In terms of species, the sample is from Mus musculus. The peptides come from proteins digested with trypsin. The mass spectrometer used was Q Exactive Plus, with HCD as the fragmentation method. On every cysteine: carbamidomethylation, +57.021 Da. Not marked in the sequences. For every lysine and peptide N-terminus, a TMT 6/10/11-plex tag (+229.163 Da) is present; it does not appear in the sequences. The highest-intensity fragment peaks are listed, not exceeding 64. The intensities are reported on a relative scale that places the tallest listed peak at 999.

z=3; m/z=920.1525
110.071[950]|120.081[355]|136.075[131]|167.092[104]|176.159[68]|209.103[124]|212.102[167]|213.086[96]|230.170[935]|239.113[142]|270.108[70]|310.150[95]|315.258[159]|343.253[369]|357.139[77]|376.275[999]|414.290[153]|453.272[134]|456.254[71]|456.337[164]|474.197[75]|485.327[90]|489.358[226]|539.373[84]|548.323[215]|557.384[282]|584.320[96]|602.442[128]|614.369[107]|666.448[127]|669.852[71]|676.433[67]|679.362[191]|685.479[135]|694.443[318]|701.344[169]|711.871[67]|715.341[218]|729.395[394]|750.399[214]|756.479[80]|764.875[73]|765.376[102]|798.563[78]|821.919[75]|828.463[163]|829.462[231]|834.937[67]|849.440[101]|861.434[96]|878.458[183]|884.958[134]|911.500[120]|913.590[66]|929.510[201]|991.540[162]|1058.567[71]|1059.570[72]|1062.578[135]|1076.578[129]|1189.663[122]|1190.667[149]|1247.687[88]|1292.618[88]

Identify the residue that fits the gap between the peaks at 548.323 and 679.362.
The peaks are 131.039 apart, matching methionine (M) with residue mass 131.040.

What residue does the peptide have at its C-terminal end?
Lysine, K.

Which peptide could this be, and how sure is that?
LAAEDVTFIGPDTHAIQAMGDK
Assignment confidence: 99%

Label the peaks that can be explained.
immonium H (110.071); immonium F (120.081); HA internal (209.103); PD internal (213.086); whole tag (230.170); TH internal (239.113); GPD internal (270.108); THA internal (310.150); a1 (315.258); b1 (343.253); y1 (376.275); b2 (414.290); b3 (485.327); y3 (548.323); b4 (614.369); y4 (679.362); b5 (729.395); y5 (750.399); b6 (828.463); y6-17 (861.434); y6 (878.458); b7-18 (911.500); b7 (929.510); y7 (991.540); b8-18 (1058.567); b8-18 isotope (1059.570); y8 (1062.578); b8 (1076.578); b9 (1189.663); b9 isotope (1190.667)

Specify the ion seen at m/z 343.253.
The signal at m/z 343.253 corresponds to b1, namely the first residue (L), charge 1+.

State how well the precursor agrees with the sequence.
The calculated m/z equals 920.1544; accordingly, the error equals -2.0 ppm.